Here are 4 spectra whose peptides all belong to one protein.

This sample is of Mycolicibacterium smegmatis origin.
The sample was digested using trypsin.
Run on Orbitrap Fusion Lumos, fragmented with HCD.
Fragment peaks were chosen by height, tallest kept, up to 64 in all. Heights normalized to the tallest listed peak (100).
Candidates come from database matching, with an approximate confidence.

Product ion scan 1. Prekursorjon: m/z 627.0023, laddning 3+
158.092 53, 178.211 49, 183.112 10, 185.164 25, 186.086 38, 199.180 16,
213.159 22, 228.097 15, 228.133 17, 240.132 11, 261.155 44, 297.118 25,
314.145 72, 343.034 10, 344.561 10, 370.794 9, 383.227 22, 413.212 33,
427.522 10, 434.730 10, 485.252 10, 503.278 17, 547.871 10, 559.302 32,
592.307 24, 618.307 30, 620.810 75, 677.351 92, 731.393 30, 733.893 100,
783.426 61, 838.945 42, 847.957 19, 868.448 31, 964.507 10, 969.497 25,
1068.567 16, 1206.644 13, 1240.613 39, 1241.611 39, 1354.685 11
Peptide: NAQVLLGDVTHIDLENK
Estimated confidence: 99%
Fragment assignments: 158.092 a2, 185.164 int. VL-CO, 186.086 b2, 213.159 int. VL, 228.133 int. QV, 261.155 y2, 297.118 b3-NH3, 314.145 b3, 413.212 b4, 434.730 y7(2+), 485.252 y8(2+), 503.278 y4, 618.307 y5, 620.810 y11(2+), 677.351 y12(2+), 731.393 y6, 733.893 y13(2+), 783.426 y14(2+), 838.945 y15-NH3(2+), 868.448 y7, 969.497 y8, 1068.567 y9, 1240.613 y11, 1241.611 y11 M+1

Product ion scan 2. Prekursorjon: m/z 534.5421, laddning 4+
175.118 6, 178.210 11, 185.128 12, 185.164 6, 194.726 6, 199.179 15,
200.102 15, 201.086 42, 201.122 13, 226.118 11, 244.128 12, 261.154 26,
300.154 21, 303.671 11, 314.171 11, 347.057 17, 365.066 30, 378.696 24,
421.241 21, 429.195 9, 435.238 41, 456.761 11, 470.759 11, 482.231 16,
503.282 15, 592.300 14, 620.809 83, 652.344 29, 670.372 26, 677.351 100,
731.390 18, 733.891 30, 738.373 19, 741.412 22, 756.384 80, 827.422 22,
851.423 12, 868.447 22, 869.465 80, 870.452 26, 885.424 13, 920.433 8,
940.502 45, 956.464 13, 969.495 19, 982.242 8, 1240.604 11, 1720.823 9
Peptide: QKNAQVLLGDVTHIDLENK
Estimated confidence: 99%
Fragment assignments: 244.128 y2-NH3, 261.154 y2, 503.282 y4, 592.300 y10(2+), 620.809 y11(2+), 652.344 b6-NH3, 677.351 y12(2+), 731.390 y6, 733.891 y13(2+), 851.423 y7-NH3, 868.447 y7, 969.495 y8, 1240.604 y11

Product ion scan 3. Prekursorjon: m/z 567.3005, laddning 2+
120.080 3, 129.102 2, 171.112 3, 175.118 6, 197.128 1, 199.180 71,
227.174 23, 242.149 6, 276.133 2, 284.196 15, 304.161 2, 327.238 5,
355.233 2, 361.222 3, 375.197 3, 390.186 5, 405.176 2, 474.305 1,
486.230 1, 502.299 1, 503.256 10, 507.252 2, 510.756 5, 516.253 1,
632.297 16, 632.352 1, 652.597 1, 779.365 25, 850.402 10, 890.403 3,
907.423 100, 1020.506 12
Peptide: ILGAFEQAER
Estimated confidence: 99%
Fragment assignments: 120.080 imm F, 171.112 int. LG, 175.118 y1, 199.180 a2, 227.174 b2, 242.149 int. LGA, 276.133 int. GAF, 284.196 b3, 304.161 y2, 327.238 a4, 355.233 b4, 375.197 y3, 390.186 y6(2+), 405.176 int. FEQ, 474.305 a5, 486.230 y4-NH3, 502.299 b5, 503.256 y4, 510.756 y9(2+), 632.297 y5, 779.365 y6, 850.402 y7, 890.403 y8-NH3, 907.423 y8, 1020.506 y9

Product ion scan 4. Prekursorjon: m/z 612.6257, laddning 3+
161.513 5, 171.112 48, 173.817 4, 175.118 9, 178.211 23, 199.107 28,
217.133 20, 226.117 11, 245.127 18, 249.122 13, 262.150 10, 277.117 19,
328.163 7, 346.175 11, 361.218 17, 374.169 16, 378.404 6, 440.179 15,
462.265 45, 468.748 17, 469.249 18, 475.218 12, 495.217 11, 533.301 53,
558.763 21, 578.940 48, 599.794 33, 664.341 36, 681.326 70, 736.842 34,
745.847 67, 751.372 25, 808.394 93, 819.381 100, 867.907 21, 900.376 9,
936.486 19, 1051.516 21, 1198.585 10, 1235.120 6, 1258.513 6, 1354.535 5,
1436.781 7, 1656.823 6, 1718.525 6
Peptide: TPFEYFDKGSMATVSR
Estimated confidence: 99%
Fragment assignments: 171.112 a2, 175.118 y1, 199.107 b2, 217.133 int. PF-CO, 245.127 int. PF, 249.122 int. FE-CO, 262.150 y2, 277.117 int. FE, 328.163 b3-H2O, 346.175 b3, 361.218 y3, 374.169 int. PFE, 440.179 int. FEY, 462.265 y4, 468.748 y9(2+), 469.249 y9(2+) M+1, 475.218 b4, 533.301 y5, 578.940 y15(3+), 599.794 y11(2+), 664.341 y6, 681.326 y12(2+), 736.842 y13-H2O(2+), 745.847 y13(2+), 751.372 y7, 808.394 y8, 819.381 y14(2+), 867.907 y15(2+), 900.376 b7, 936.486 y9, 1051.516 y10, 1198.585 y11

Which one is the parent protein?
NADH:ubiquinone reductase (non-electrogenic) (ndh, A0QYD6).

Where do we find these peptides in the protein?
QKNAQVLLGDVTHIDLENK (76-94), NAQVLLGDVTHIDLENK (78-94), ILGAFEQAER (148-157), TPFEYFDKGSMATVSR (357-372).

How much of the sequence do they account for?
Residue count: 45 covered of 457 total (10%).